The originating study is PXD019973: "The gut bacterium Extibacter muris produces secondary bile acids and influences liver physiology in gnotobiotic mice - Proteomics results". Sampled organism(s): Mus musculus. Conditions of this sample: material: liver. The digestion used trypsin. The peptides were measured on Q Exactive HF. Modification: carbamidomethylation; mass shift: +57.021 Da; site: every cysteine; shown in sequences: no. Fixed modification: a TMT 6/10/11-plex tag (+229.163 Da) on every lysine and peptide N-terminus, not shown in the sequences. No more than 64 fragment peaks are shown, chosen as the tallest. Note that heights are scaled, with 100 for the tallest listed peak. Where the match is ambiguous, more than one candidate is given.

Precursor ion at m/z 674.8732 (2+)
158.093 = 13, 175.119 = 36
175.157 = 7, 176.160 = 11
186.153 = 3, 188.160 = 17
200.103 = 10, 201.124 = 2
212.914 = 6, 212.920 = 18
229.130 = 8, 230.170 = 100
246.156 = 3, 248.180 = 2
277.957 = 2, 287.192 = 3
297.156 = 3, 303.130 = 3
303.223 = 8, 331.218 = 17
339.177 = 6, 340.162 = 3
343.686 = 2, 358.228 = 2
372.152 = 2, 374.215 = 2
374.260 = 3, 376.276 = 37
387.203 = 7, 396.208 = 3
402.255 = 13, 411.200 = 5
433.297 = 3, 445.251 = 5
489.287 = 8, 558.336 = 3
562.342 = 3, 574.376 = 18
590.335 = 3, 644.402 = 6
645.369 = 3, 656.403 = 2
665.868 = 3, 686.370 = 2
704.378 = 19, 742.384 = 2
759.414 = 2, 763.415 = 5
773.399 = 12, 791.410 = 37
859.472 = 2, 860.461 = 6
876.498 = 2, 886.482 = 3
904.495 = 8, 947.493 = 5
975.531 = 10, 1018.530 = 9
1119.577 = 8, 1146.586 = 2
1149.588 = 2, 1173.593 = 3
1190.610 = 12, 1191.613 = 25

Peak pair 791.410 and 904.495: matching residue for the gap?
The observed gap, 113.085, agrees with the residue mass of leucine or isoleucine (L/I), 113.084.

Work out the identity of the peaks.
175.119 is y1, 246.156 is y2, 374.215 is y3, 445.251 is y4, 558.336 is y5, 645.369 is y6, 759.414 is y7, 860.461 is y8, 947.493 is y9, 1018.530 is y10, 331.218 is b1, 402.255 is b2, 489.287 is b3, 590.335 is b4, 704.378 is b5, 791.410 is b6, 904.495 is b7, 975.531 is b8, 158.093 is y1-NH3, 229.130 is y2-NH3, 742.384 is y7-NH3, 686.370 is b5-H2O, 773.399 is b6-H2O, 886.482 is b7-H2O, 303.223 is a1, 374.260 is a2, 562.342 is a4, 763.415 is a6, 876.498 is a7, 665.868 is precursor-H2O^2, 200.103 is AQ internal, 201.124 is SI internal, 303.130 is STN internal, 230.170 is intact tag

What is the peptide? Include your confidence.
TASTNSIAQAR
Match confidence: 99%
Other candidates: n/a

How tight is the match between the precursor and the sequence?
The calculated m/z equals 674.8727; accordingly, the error equals +0.7 ppm.

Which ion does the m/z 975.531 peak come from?
Assignment for m/z 975.531: b8, i.e. the first 8 residues (TASTNSIA), charge 1+.

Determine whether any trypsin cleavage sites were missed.
It has none.